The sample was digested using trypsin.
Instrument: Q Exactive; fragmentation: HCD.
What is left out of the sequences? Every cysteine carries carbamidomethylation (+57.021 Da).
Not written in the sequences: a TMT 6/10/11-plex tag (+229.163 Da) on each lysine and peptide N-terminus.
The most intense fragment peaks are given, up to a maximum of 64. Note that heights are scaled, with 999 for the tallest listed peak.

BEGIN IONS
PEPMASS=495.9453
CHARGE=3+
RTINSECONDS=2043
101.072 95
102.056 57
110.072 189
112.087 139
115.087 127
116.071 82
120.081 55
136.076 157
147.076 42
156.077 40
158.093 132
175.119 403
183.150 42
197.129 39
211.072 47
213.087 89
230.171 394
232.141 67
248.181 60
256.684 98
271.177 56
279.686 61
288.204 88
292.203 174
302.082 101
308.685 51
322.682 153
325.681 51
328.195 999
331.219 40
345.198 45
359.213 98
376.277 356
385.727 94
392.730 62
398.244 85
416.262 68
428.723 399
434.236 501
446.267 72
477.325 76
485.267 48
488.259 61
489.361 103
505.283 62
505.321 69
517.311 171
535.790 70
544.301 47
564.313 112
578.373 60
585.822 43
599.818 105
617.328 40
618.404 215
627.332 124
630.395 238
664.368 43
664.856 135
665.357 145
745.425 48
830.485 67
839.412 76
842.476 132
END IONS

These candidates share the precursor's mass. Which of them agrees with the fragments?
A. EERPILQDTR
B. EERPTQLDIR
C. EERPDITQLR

C, sequence EERPDITQLR. Compare the matched b and y ions: 7 for A, 9 for B and 15 for C.

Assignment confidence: almost certain, 99%
Fragment matches:
* 101.072 = imm(Q)
* 102.056 = imm(E)
* 112.087 = imm(R-NH3)
* 158.093 = y1-NH3
* 175.119 = y1
* 230.171 = intact tag
* 271.177 = y2-NH3
* 288.204 = y2
* 322.682 = b3++
* 331.219 = a1
* 359.213 = b1
* 416.262 = y3
* 428.723 = b5++
* 485.267 = b6++
* 488.259 = b2
* 517.311 = y4
* 535.790 = b7++
* 564.313 = y9++
* 599.818 = b8++
* 627.332 = b3-NH3
* 630.395 = y5
* 745.425 = y6
* 839.412 = b5-NH3
* 842.476 = y7